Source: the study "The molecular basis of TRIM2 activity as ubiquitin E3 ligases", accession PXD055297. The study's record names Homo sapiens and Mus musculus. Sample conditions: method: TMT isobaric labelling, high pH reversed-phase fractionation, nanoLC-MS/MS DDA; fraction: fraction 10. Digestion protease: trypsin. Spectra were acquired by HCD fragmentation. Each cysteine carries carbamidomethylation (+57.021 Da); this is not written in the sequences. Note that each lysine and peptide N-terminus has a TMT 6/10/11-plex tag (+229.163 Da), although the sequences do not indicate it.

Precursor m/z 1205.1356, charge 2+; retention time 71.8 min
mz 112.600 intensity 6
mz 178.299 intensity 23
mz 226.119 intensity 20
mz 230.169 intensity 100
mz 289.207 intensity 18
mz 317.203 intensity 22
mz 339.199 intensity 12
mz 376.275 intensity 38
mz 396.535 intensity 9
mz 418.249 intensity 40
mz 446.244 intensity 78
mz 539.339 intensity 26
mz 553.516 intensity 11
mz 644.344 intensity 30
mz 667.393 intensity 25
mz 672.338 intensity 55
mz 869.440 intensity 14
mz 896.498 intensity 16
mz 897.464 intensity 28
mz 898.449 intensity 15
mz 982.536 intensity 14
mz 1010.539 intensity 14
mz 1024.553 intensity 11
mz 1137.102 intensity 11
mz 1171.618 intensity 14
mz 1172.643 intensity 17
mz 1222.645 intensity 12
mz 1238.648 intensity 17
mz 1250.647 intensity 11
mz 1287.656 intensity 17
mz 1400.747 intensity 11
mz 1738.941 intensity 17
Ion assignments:
* 376.28 = y1 +K
* 539.34 = y2 +Y
* 667.39 = y3 +Q
* 896.50 = y5 +TQ
* 1024.55 = y6 +Q
* 1171.62 = y7 +F
* 982.54 = y14 2+
* 317.20 = b1 +S
* 446.24 = b2 +E
* 672.34 = b4 +PE
* 897.46 = b6 +PQ
* 1010.54 = b7 +I
* 1238.65 = b9 +LD
* 289.21 = a1
* 418.25 = a2
* 644.34 = a4
* 226.12 = int(PQ)
* 230.17 = intact tag
Ranked matches: {"SEPEPQILDFQTQQYK": "99%"}
Chemical formula: C103[13C]8H171N23[15N]2O34; Error: -2.6 ppm; Share of listed intensity explained: 75%; Measured neutral mass: 2408.257 Da; Residues whose order the peaks leave open: P3-E4, P5-Q6, L8-D9, T12-Q13